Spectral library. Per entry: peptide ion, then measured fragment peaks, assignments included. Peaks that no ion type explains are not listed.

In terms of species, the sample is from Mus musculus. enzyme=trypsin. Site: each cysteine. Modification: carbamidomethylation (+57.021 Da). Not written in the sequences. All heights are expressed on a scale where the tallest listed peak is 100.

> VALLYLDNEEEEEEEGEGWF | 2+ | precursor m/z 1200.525
102.055 11 imm E
120.081 7 imm F
136.076 8 imm Y
159.092 100 imm W
166.086 3 y1
171.113 11 b2
284.197 28 b3
298.103 8 int. EEG-H2O
298.212 8 int. ALL
316.113 8 int. EEG
352.164 12 y2
369.286 6 a4
370.124 10 int. EEE-H2O
373.136 6 int. NEE
388.134 7 int. EEE
390.237 4 int. LLY
397.280 12 b4
430.172 8 int. GEGW
445.156 3 int. EEEG
461.273 10 int. ALLY
532.352 7 a5
560.344 17 b5
673.430 9 b6
885.467 3 b8-NH3
902.484 3 b8
1031.535 8 b9
1143.545 3 b10-NH3
1160.577 4 b10
1289.618 4 b11
1418.660 4 b12
Probability: 0.99

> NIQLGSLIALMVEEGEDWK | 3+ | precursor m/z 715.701
101.071 21 imm Q
102.055 19 imm E
104.053 46 imm M
129.102 54 y1-H2O
130.086 20 y1-NH3
147.113 37 y1
157.133 19 int. IA-CO
159.091 48 imm W
173.128 18 int. SL-CO
183.112 20 int. SL-H2O
185.128 20 int. IA
187.071 11 int. EG
200.139 100 a2
201.123 34 int. SL
217.135 18 int. LM-CO
228.134 41 b2
229.117 26 int. VE
242.149 19 int. IQ
245.131 12 int. LM
299.169 12 int. QLG
316.166 16 y2-NH3
333.192 90 y2
356.193 39 b3
448.218 28 y3
595.324 14 b6-H2O
613.328 19 b6
634.278 80 y5
708.401 38 b7-H2O
709.395 14 b7-NH3
726.413 43 b7
745.313 16 y6-H2O
763.318 56 y6
822.472 14 b8-NH3
839.503 24 b8
874.349 26 y7-H2O
892.364 98 y7
893.511 17 b9-NH3
910.537 51 b9
991.434 100 y8
1023.619 15 b10
1122.474 59 y9
1235.545 22 y10
1306.599 29 y11
Probability: 0.99